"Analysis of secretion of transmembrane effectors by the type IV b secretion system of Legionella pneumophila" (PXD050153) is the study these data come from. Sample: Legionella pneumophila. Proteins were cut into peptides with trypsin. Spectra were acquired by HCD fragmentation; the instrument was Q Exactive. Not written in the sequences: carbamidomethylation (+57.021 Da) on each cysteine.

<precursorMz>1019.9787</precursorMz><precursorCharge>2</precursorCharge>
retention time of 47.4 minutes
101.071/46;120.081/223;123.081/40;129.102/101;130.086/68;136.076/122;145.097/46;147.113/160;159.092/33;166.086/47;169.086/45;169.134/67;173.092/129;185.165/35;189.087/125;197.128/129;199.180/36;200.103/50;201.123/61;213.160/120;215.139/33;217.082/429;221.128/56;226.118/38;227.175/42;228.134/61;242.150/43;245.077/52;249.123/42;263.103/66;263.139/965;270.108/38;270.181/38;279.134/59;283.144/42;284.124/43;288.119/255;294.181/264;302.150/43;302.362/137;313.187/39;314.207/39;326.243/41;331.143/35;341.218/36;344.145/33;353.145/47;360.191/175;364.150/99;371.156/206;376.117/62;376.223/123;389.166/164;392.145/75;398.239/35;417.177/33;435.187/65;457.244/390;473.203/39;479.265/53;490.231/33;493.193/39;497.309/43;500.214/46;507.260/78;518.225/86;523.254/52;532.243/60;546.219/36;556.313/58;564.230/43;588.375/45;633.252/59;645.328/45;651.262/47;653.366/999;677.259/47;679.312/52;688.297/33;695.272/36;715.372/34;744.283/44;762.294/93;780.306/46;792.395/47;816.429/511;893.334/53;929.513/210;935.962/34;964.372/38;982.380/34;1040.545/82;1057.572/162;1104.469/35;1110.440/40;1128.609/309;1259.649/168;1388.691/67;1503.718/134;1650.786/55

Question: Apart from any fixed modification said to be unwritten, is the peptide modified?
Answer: The answer is no.

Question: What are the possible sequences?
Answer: {"SEATFDEMAQIYPVYFK": "99%"}

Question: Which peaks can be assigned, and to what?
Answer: {"101.071": "imm(Q)", "120.081": "imm(F)", "129.102": "y1-18", "130.086": "y1-17", "136.076": "imm(Y)", "145.097": "internal AT-28", "147.113": "y1", "169.134": "internal PV-28", "173.092": "internal AT", "189.087": "a2", "197.128": "internal PV", "200.103": "internal AQ", "217.082": "b2", "221.128": "internal TF-28", "242.150": "internal QI", "245.077": "internal DE", "249.123": "internal TF", "263.103": "internal FD", "263.139": "internal VY", "270.108": "b3-18", "288.119": "b3", "294.181": "y2", "313.187": "internal AQI", "331.143": "internal MAQ", "360.191": "internal YPV", "364.150": "internal TFD", "371.156": "b4-18", "376.117": "internal DEM", "389.166": "b4", "392.145": "internal FDE", "435.187": "internal ATFD", "457.244": "y3", "493.193": "internal TFDE", "507.260": "internal PVYF", "518.225": "b5-18", "523.254": "internal YPVY", "556.313": "y4", "633.252": "b6-18", "651.262": "b6", "653.366": "y5", "762.294": "b7-18", "780.306": "b7", "816.429": "y6", "893.334": "b8-18", "929.513": "y7", "964.372": "b9-18", "982.380": "b9", "1040.545": "y8-17", "1057.572": "y8", "1110.440": "b10", "1128.609": "y9", "1259.649": "y10", "1388.691": "y11", "1503.718": "y12", "1650.786": "y13"}

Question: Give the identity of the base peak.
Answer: m/z 653.366: y5, the last 5 residues (PVYFK), charge 1+.